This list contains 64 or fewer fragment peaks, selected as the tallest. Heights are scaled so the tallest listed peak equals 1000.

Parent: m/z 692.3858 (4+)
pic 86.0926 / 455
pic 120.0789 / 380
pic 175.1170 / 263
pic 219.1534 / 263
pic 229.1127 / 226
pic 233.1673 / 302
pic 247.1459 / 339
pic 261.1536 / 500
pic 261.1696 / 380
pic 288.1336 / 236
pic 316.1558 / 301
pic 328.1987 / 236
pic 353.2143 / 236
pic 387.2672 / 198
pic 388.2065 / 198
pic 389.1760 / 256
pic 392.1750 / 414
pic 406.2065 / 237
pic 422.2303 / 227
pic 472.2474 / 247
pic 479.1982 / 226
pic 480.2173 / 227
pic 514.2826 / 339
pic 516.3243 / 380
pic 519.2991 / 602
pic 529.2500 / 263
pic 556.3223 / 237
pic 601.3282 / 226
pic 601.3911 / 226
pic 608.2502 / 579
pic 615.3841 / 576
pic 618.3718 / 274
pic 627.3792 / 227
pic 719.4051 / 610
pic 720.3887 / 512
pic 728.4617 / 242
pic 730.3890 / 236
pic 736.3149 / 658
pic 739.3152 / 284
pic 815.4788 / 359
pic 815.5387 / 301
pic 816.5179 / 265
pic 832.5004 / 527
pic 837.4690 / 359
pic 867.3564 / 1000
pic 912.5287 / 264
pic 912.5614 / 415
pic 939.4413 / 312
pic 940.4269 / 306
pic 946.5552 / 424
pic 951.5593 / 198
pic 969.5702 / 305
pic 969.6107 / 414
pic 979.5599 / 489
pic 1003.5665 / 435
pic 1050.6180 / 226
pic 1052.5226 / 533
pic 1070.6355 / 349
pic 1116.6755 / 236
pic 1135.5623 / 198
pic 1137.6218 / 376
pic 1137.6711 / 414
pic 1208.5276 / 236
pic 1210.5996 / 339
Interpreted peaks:
| m/z | ion |
|---|---|
| 175.1170 | y1 |
| 387.2672 | y3 |
| 516.3243 | y4 |
| 615.3841 | y5 |
| 728.4617 | y6 |
| 912.5614 | y8 |
| 969.5702 | y9 |
| 1070.6355 | y10 |
| 951.5593 | y9-18 |
| 719.4051 | y14-17(2+) |
| 627.3792 | b6-18 |
| 233.1673 | a2 |
| 480.2173 | int(PGSTH) |
| 120.0789 | Imm-F |
Rank 1: LFLASLPGSTHSTAAELTGPSLVEVLR
Probability correct: 90%
PTMs: none
Molecular formula: C124H204N32O39
Theoretical neutral mass: 2765.4963 Da
Intensity explained: 21%
Cleavages seen: 8 of 26
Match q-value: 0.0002
From protein: PAS domain-containing serine/threonine-protein kinase (PASK, Q96RG2)
Organism: Homo sapiens
Order not fixed by the main ion series: L1-L17, P20-S21, V25-L26

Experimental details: The material is from Homo sapiens. Shotgun proteome profiling of a human induced pluripotent stem cell line using a long monolithic silica C18 column without prefractionation. Replicate injections were measured to build a protein database; no experimental comparison is designed. Recorded for this sample: material: induced pluripotent stem cells; strain: 32R1-P32. Peptides were produced with trypsin as the protease. The mass spectrometer used for acquisition was TripleTOF 5600.